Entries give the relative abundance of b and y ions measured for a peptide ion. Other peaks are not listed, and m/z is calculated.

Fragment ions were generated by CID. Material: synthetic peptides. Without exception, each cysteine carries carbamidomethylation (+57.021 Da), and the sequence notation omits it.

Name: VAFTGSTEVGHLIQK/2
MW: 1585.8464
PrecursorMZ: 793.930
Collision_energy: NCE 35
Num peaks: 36
275.171 8 y2
318.181 3 b3
388.255 17 y3
397.748 1 y7++
419.229 5 b4
462.269 1 y8++
476.250 5 b5
501.340 23 y4
512.793 3 y9++
543.764 2 b11++
556.309 3 y10++
563.282 3 b6
584.820 17 y11++
600.306 3 b12++
635.344 47 y12++
638.398 25 y5
656.848 2 b13++
664.330 3 b7
695.420 82 y6
708.878 100 y13++
720.878 4 b14++
744.396 27 y14++
794.488 1 y7
892.441 10 b9
923.531 27 y8
949.463 4 b10
1024.579 33 y9
1086.521 22 b11
1111.611 30 y10
1168.632 55 y11
1199.605 34 b12
1269.680 24 y12
1312.690 50 b13
1416.748 6 y13
1440.748 18 b14
1487.785 1 y14

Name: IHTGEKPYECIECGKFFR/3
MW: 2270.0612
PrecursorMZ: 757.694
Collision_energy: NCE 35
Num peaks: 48
235.132 1 y3++
251.150 32 b2
299.179 2 y4++
322.187 6 y2
327.690 5 y5++
352.198 11 b3
382.208 3 b7++
407.705 10 y6++
409.219 5 b4
463.740 3 b8++
469.256 22 y3
472.226 20 y7++
528.261 6 b9++
528.768 13 y8++
538.262 12 b5
597.351 14 y4
608.277 33 b10++
608.784 33 y9++
654.372 30 y5
664.819 21 b11++
666.357 14 b6
673.305 17 y10++
729.340 97 b12++
754.837 1 y11++
763.410 8 b7
809.355 9 b13++
814.403 30 y6
837.866 14 b14++
867.411 58 y13++
901.914 20 b15++
926.473 12 b8
931.932 31 y14++
943.445 40 y7
960.443 100 y15++
975.448 13 b16++
1048.982 12 b17++
1055.516 17 b9
1056.530 16 y8
1079.496 10 y17++
1215.546 5 b10
1216.560 11 y9
1328.630 3 b11
1345.603 3 y10
1457.673 5 b12
1508.666 1 y11
1605.719 11 y12
1733.814 1 y13
1802.820 1 b15

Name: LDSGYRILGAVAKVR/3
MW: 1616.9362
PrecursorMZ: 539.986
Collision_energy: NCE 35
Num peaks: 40
175.119 2 y1
201.645 1 y3++
229.118 12 b2
237.163 3 y4++
274.187 4 y2
286.698 7 y5++
316.150 1 b3
322.216 3 y6++
346.672 1 b6++
350.727 8 y7++
373.172 1 b4
402.282 14 y3
403.214 4 b7++
407.269 4 y8++
459.756 4 b8++
473.319 37 y4
488.267 1 b9++
523.785 6 b10++
541.861 1 y10++
572.388 14 y5
573.319 6 b11++
608.838 1 b12++
623.393 10 y11++
643.425 5 y6
651.904 27 y12++
672.885 1 b13++
692.336 3 b6
695.420 100 y13++
700.446 28 y7
722.420 3 b14++
752.933 76 y14++
805.420 7 b7
813.531 3 y8
918.504 4 b8
926.615 1 y9
975.526 2 b9
1046.563 8 b10
1145.631 2 b11
1216.668 1 b12
1344.763 1 b13

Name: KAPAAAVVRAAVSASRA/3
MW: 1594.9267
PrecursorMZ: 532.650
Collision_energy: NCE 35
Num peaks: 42
167.098 1 y3++
200.139 4 b2
220.137 1 b5++
246.132 1 y5++
246.156 1 y2
255.655 1 b6++
295.666 1 y6++
297.192 1 b3
305.190 1 b7++
331.185 1 y7++
333.188 1 y3
354.724 1 b8++
368.229 1 b4
404.225 2 y4
432.774 1 b9++
444.754 1 y9++
468.293 1 b10++
491.257 4 y5
494.288 3 y10++
503.811 6 b11++
510.303 1 b6
543.823 5 y11++
553.346 1 b12++
579.341 8 y12++
590.326 2 y6
596.862 1 b13++
609.372 1 b7
614.860 19 y13++
632.380 1 b14++
650.378 8 y14++
661.363 1 y7
698.905 100 y15++
708.440 1 b8
732.400 1 y8
734.423 72 y16++
864.541 1 b9
888.501 1 y9
935.578 1 b10
987.569 1 y10
1006.616 1 b11
1086.638 1 y11
1157.675 1 y12

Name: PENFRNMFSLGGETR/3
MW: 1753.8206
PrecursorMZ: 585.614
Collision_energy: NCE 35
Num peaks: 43
175.119 1 y1
203.108 1 y3++
227.103 6 b2
231.619 1 y4++
276.167 16 y2
316.672 3 y6++
322.661 2 b5++
341.146 3 b3
360.188 1 y7++
379.683 4 b6++
405.209 2 y3
433.722 1 y8++
445.203 12 b7++
462.231 19 y4
488.214 1 b4
499.242 1 y9++
518.737 10 b8++
519.252 100 y5
556.264 1 y10++
562.253 16 b9++
618.795 17 b10++
632.336 23 y6
634.314 4 y11++
644.315 3 b5
647.306 8 b11++
675.817 2 b12++
707.848 9 y12++
719.368 44 y7
740.338 16 b13++
758.358 3 b6
764.870 69 y13++
790.862 2 b14++
829.391 21 y14++
866.437 8 y8
889.398 7 b7
997.477 1 y9
1036.467 6 b8
1111.520 1 y10
1123.499 5 b9
1236.583 1 b10
1267.621 1 y11
1293.604 1 b11
1350.626 1 b12

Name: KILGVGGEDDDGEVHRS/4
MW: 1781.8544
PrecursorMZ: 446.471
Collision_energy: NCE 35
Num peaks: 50
166.764 1 y4+++
200.109 1 y3++
206.650 1 b4++
242.186 4 b2
249.643 1 y4++
256.184 2 b5++
262.151 1 y2
267.128 1 y7+++
284.694 3 b6++
305.470 1 y8+++
313.205 3 b7++
314.164 1 y5++
342.675 3 y6++
343.813 4 y9+++
355.270 5 b3
377.727 6 b8++
386.827 4 y10+++
399.210 1 y3
400.188 8 y7++
405.834 24 y11+++
412.292 16 b4
424.841 100 y12+++
435.240 4 b9++
457.702 9 y8++
457.864 9 y13+++
476.871 5 y14+++
492.753 1 b10++
498.278 1 y4
507.911 1 b15+++
511.360 41 b5
514.566 2 y15+++
515.215 57 y9++
550.267 1 b11++
552.260 4 y16+++
568.382 8 b6
578.778 1 b12++
579.737 14 y10++
608.247 17 y11++
625.403 3 b7
636.758 29 y12++
643.299 1 b13++
684.342 1 y6
686.292 1 y13++
714.803 1 y14++
754.446 1 b8
761.363 1 b15++
771.345 1 y15++
799.369 1 y7
869.473 1 b9
914.396 1 y8

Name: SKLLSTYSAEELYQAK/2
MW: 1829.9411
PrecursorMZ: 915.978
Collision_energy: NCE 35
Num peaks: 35
329.218 11 b3
346.208 5 y3
442.302 23 b4
476.243 3 y8++
476.261 3 b9++
509.272 22 y4
529.334 10 b5
601.290 2 y10++
605.304 4 b11++
622.356 18 y5
630.382 13 b6
695.330 5 y12++
743.377 4 b13++
751.398 20 y6
793.445 29 b7
807.406 7 b14++
808.414 8 y14++
842.925 5 b15++
872.462 12 y15++
880.441 41 y7
880.477 41 b8
951.478 41 y8
951.515 41 b9
1038.510 88 y9
1080.557 13 b10
1201.573 79 y10
1209.600 16 b11
1302.621 55 y11
1322.684 27 b12
1389.653 100 y12
1485.747 23 b13
1502.737 48 y13
1613.806 12 b14
1615.821 31 y14
1684.843 6 b15

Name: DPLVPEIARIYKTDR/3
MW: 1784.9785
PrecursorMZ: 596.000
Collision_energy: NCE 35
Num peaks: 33
175.119 1 y1
196.100 1 y3++
213.087 1 b2
260.148 1 y4++
290.146 1 y2
326.171 12 b3
341.680 1 y5++
391.194 1 y3
398.222 1 y6++
425.239 10 b4
476.272 1 y7++
496.282 1 b9++
511.791 1 y8++
519.289 1 y4
522.292 1 b5
552.824 1 b10++
568.333 1 y9++
632.854 1 y10++
634.356 1 b11++
651.335 1 b6
681.380 100 y11++
698.403 1 b12++
730.915 8 y12++
748.927 1 b13++
764.419 1 b7
787.457 8 y13++
795.436 1 y6
806.441 2 b14++
835.456 1 b8
835.983 1 y14++
991.557 1 b9
1104.641 1 b10
1267.704 1 b11